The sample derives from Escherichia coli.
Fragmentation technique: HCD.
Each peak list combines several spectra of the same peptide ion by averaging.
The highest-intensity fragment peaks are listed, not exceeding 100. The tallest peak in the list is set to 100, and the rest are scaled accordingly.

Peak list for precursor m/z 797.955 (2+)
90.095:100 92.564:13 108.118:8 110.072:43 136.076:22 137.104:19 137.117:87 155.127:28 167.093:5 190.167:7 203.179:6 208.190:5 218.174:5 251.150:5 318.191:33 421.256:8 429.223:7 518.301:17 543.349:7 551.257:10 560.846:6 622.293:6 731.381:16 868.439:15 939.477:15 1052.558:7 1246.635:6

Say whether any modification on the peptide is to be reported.
Modified: yes (a heavy SILAC label on K1 and a heavy SILAC label on K14).

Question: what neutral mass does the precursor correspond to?
1593.895 Da [(m/z − 1.00728) × 2].

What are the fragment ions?
* 155.127 = y(1)+
* 318.191 = y(2)+
* 731.381 = y(6)+
* 868.439 = y(7)+
* 939.477 = y(8)+
* 1052.558 = y(9)+
* 1246.635 = y(11)+
* 543.349 = b(5)+
* 518.301 = b(10)++
* 137.117 = y(1)-H2O+
* 429.223 = y(3)-H2O+
* 218.174 = b(2)-H2O+
* 208.190 = a(2)+
* 251.150 = int(HL)
* 421.256 = int(IGHL)
* 110.072 = imm H
* 136.076 = imm Y

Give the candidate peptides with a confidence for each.
K(+8)VIGHLAHGNLEYK(+8)
Confidence in the match: 0.99

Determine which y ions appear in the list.
y1, y2, y6, y7, y8, y9 and y11.

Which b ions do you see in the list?
b5 and b10.

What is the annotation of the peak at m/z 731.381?
The signal at m/z 731.381 is annotated y(6)+: the last 6 residues (GNLEYK), charge 1+.